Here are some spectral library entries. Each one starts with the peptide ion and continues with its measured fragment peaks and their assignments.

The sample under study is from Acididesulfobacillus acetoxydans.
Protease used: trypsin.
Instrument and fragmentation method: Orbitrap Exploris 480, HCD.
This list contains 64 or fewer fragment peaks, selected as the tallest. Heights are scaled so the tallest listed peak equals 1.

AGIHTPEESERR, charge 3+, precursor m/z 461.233
```
110.072 : 0.69 [H immonium]
112.088 : 0.06 [R-NH3 immonium]
129.066 : 0.06 [b2]
129.103 : 0.40
136.668 : 0.06
137.415 : 0.05
143.603 : 0.05
147.114 : 0.11
166.062 : 0.06
166.115 : 0.09 [y2++]
171.114 : 0.12
175.120 : 0.32 [y1]
179.531 : 0.05
185.166 : 0.15
199.109 : 0.07
211.121 : 0.05
215.141 : 0.18
239.116 : 0.22
252.111 : 0.15
255.224 : 0.05
258.147 : 0.06
274.153 : 0.12 [y4++]
294.119 : 0.06
338.673 : 0.14 [y5++]
339.180 : 0.06
350.222 : 0.17
351.217 : 0.15 [a4]
355.174 : 0.87
374.850 : 0.49
379.212 : 0.08 [b4]
380.854 : 0.68 [y9+++]
411.718 : 0.24
412.555 : 0.11
418.550 : 0.07 [y10+++]
421.235 : 0.07
427.236 : 0.08
431.553 : 0.13
437.554 : 0.23 [y11+++]
443.223 : 0.09
451.722 : 0.55 [y7++]
452.736 : 0.17
455.232 : 0.16 [prec-H2O+++]
455.566 : 0.16 [prec-NH3+++]
458.239 : 0.51
480.234 : 0.23
493.243 : 0.07 [y8-H2O++]
502.250 : 1.00 [y8++]
507.240 : 0.11
511.263 : 0.15
520.257 : 0.05
552.782 : 0.19
553.273 : 0.08
561.780 : 0.25 [y9-H2O++]
569.317 : 0.08
570.780 : 0.82 [y9++]
582.319 : 0.07
582.819 : 0.12
591.830 : 0.20
627.319 : 0.08 [y10++]
640.353 : 0.06
656.337 : 0.06
709.345 : 0.41
746.357 : 0.08
902.436 : 0.09 [y7]
```
Match confidence: secure

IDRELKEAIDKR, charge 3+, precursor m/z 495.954
```
104.054 : 0.60
110.072 : 0.11
129.103 : 0.77
130.087 : 0.12
136.076 : 0.07
147.114 : 0.17
175.120 : 0.25 [y1]
181.099 : 0.12
185.168 : 0.09
187.072 : 0.07
201.070 : 0.19
204.136 : 0.10
209.094 : 0.14
218.096 : 0.08
219.081 : 0.18
235.120 : 0.08
246.094 : 0.07
247.076 : 0.49
269.642 : 0.08
303.216 : 0.46 [y2]
304.162 : 0.18
305.185 : 0.11
326.664 : 0.09
340.134 : 0.24
346.145 : 0.24
357.204 : 0.10 [y6-H2O++]
372.753 : 0.26
404.253 : 0.23
409.155 : 0.23
418.245 : 0.09 [y3]
419.915 : 0.08 [y10+++]
430.268 : 0.31
433.745 : 0.11 [b7-H2O++]
441.222 : 0.11
442.748 : 0.13 [b7++]
454.178 : 0.08
468.296 : 0.07
478.262 : 0.11 [b8++]
487.713 : 0.32
488.295 : 0.07
489.948 : 0.07 [prec-H2O+++]
514.266 : 0.08 [b4]
531.327 : 0.14 [y4]
532.347 : 0.34
538.276 : 1.00
591.355 : 0.07
592.335 : 0.12
599.359 : 0.08 [a5]
602.364 : 0.18 [y5]
627.349 : 0.15 [b5]
642.367 : 0.08
644.373 : 0.07
645.433 : 0.47
652.320 : 0.14
688.298 : 0.07
704.440 : 0.07
731.410 : 0.24 [y6]
744.503 : 0.32
755.436 : 0.14
774.448 : 0.08
783.364 : 0.11
794.329 : 0.08
844.465 : 0.07
859.531 : 0.49
```
Match confidence: secure

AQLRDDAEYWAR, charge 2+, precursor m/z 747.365
```
101.071 : 0.06 [Q immonium]
110.072 : 0.10
129.103 : 0.24
130.087 : 0.08
136.076 : 0.14 [Y immonium]
147.114 : 0.10
159.092 : 0.30 [W immonium]
175.120 : 0.58 [y1]
183.078 : 0.08 [b2-NH3]
200.104 : 0.29 [b2]
229.131 : 0.08 [y2-NH3]
246.157 : 0.09 [y2]
272.162 : 0.62
276.158 : 0.14
341.183 : 0.07
357.252 : 0.12
359.194 : 0.09
363.190 : 1.00
385.249 : 0.16
432.238 : 0.09 [y3]
444.285 : 0.09
454.269 : 0.10
469.277 : 0.10
470.227 : 0.38
472.277 : 0.13
476.274 : 0.63
487.303 : 0.07
488.235 : 0.16
573.325 : 0.08
583.313 : 0.12
589.355 : 0.09
595.301 : 0.36 [y4]
601.324 : 0.21
619.349 : 0.24
646.379 : 0.07
647.812 : 0.13 [y10++]
699.345 : 0.44 [b6]
703.386 : 0.09
721.042 : 0.08
721.377 : 0.09
724.335 : 0.07 [y5]
726.347 : 0.08
729.424 : 0.29
729.845 : 0.12
730.339 : 0.15
738.362 : 0.25 [prec-H2O++]
738.851 : 0.37 [prec-NH3++]
739.833 : 0.07
795.384 : 0.37 [y6]
871.436 : 0.06 [a8]
899.425 : 0.42 [b8]
910.404 : 0.15 [y7]
919.816 : 0.07
1007.460 : 0.09
1025.430 : 0.22 [y8]
1062.495 : 0.32 [b9]
1164.518 : 0.13 [y9-NH3]
1248.556 : 0.12 [b10]
1277.592 : 0.18 [y10-NH3]
1291.628 : 0.07
1292.617 : 0.10
1319.608 : 0.12 [b11]
1320.596 : 0.15
1337.606 : 0.07
```
Match confidence: secure

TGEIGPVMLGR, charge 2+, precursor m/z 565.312
```
102.055 : 0.10 [E immonium]
110.072 : 0.02
120.081 : 0.07
129.102 : 0.05
131.082 : 0.05 [a2]
136.077 : 0.03
157.134 : 0.08
159.077 : 0.26 [b2]
175.120 : 0.14 [y1]
185.130 : 0.10
185.166 : 0.13
187.073 : 0.06 [internal GE]
187.145 : 0.07
197.130 : 0.05 [internal PV]
201.088 : 0.03
213.161 : 0.04
215.140 : 0.07
232.142 : 0.04 [y2]
243.134 : 0.03 [internal EI]
260.126 : 0.03 [a3]
270.110 : 0.04 [b3-H2O]
272.126 : 0.02
274.189 : 0.17
288.120 : 0.48 [b3]
288.205 : 0.18
314.172 : 0.04
336.699 : 0.07 [y6++]
345.142 : 0.04
345.226 : 0.05 [y3]
365.208 : 0.02 [y7++]
373.209 : 0.03
385.206 : 0.03
412.223 : 0.02
417.248 : 0.06
456.295 : 0.08
458.227 : 0.02 [b5]
476.267 : 0.10 [y4]
542.830 : 0.05
575.338 : 0.04 [y5]
601.373 : 0.03
612.387 : 0.10
613.389 : 0.12
645.364 : 0.04
672.390 : 0.40 [y6]
700.438 : 0.05
712.440 : 0.09
729.411 : 1.00 [y7]
741.397 : 0.06
743.429 : 0.04
744.427 : 0.09
784.436 : 0.02
813.516 : 0.06
814.483 : 0.05
815.468 : 0.09
831.491 : 0.03
841.482 : 0.15
842.494 : 0.35 [y8]
897.523 : 0.05
944.502 : 0.06
954.571 : 0.04
971.539 : 0.04 [y9]
1015.553 : 0.03
1016.537 : 0.02
1028.566 : 0.03 [y10]
```
Match confidence: secure

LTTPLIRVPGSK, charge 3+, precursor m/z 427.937
```
102.056 : 0.05
110.072 : 0.09
120.082 : 0.14
129.103 : 0.29 [y1-H2O]
130.087 : 0.13 [y1-NH3]
131.119 : 0.09
142.123 : 0.14
143.119 : 0.06
147.114 : 0.12 [y1]
169.135 : 0.04
171.114 : 0.05
175.107 : 0.04
175.123 : 0.05
183.150 : 0.06
187.145 : 0.14 [a2]
197.130 : 0.12 [b2-H2O]
203.105 : 0.07
211.145 : 0.05
215.141 : 0.09 [b2]
225.125 : 0.09
226.122 : 0.06
235.120 : 0.04
242.151 : 0.16
284.199 : 0.10
322.668 : 0.04
322.877 : 0.09 [y9+++]
355.163 : 0.05
378.233 : 0.08
379.187 : 0.09
388.220 : 0.15 [y4]
414.238 : 0.04
426.223 : 0.06
435.285 : 0.05 [y8++]
458.273 : 0.26
475.305 : 0.04
483.811 : 1.00 [y9++]
499.324 : 0.05
501.269 : 0.30
512.325 : 0.05
527.321 : 0.06
534.334 : 0.43 [y10++]
553.837 : 0.07
554.345 : 0.04
558.326 : 0.04
558.835 : 0.05
566.846 : 0.08
571.361 : 0.10
573.294 : 0.17
584.857 : 0.12 [y11++]
585.361 : 0.12 [y11++ iso1]
589.848 : 0.04
614.353 : 0.24
619.298 : 0.05
620.302 : 0.10
640.405 : 0.04
643.387 : 0.08 [y6]
644.329 : 0.22
725.388 : 0.13
741.472 : 0.08
742.415 : 0.07
756.475 : 0.16 [y7]
757.434 : 0.09
869.559 : 0.13 [y8]
966.609 : 0.19 [y9]
```
Match confidence: secure